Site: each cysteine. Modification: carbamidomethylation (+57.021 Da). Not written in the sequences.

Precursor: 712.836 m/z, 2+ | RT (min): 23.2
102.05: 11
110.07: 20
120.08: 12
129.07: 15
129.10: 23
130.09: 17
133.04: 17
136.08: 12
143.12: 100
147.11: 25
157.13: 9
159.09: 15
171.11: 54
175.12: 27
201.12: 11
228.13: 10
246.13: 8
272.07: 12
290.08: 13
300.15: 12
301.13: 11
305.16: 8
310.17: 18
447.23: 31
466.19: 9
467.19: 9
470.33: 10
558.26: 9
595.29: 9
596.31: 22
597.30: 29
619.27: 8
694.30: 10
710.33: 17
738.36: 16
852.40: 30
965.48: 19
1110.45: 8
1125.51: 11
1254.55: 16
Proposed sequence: AVECLNYQHYK
Confidence in the match: 99%
Modified residues: only the fixed ones
Molecular formula: C63H93N17O19S
Theoretical neutral mass: 1423.6554 Da
Matched intensity: 67%
From protein: Heterogeneous nuclear ribonucleoprotein K (HNRNPK, P61978)
Residues: 129-139
Assignments: 102.05 (immonium E), 110.07 (immonium H), 129.10 (y1-H2O), 130.09 (y1-NH3), 133.04 (immonium C(cam)), 136.08 (immonium Y), 143.12 (a2), 147.11 (y1), 171.11 (b2), 228.13 (int(LN)), 272.07 (int(EC-H2O)), 290.08 (int(EC)), 300.15 (b3), 301.13 (int(HY)), 310.17 (y2), 447.23 (y3), 558.26 (y4-NH3), 738.36 (y5), 852.40 (y6), 965.48 (y7), 1125.51 (y8), 1254.55 (y9)

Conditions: The analysed material came from Homo sapiens. Sample conditions: run type: fraction series; strain: HCCLM3; material: cells; health: hepatocellular carcinoma; method: Q Exactive, data-dependent LC-MS/MS. The fragmentation method was HCD.